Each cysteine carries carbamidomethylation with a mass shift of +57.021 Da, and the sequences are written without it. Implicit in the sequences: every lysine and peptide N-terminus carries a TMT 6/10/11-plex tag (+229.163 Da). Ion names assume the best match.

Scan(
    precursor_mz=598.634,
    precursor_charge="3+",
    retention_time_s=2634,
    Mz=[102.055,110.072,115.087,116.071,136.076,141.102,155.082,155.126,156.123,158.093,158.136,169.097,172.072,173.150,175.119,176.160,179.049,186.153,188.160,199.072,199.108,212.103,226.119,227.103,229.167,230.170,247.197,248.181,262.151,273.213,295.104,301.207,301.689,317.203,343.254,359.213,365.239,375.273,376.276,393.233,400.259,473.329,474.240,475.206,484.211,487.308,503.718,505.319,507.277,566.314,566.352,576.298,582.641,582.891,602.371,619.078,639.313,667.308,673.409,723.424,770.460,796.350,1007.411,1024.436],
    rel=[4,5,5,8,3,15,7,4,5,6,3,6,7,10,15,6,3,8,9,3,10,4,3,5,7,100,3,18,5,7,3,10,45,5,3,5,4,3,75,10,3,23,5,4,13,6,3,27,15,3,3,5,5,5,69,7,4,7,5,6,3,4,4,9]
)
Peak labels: 102.055 -> E immonium, 136.076 -> Y immonium, 141.102 -> PA-CO internal, 155.082 -> GP internal, 169.097 -> PA internal, 172.072 -> NG internal, 199.108 -> PE-CO internal, 212.103 -> GGP internal, 226.119 -> GPA internal, 227.103 -> PE internal, 230.170 -> tag ion, 301.689 -> y3 2+, 365.239 -> a1, 376.276 -> y1, 393.233 -> b1, 487.308 -> y2-H2O, 505.319 -> y2, 507.277 -> b2, 602.371 -> y3, 639.313 -> a3, 667.308 -> b3, 673.409 -> y4, 770.460 -> y5, 796.350 -> b4, 1007.411 -> b7-NH3, 1024.436 -> b7
ID: YNCENGGPAPEK (secure)
Monoisotopic mass: 1792.8820 Da | Intensity explained: 65% | Backbone bonds with an ion: 9 of 11

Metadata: Sampled organism(s): Emiliania huxleyi. Enzyme used for proteolysis: trypsin. How were the spectra acquired? On Q Exactive HF, using HCD.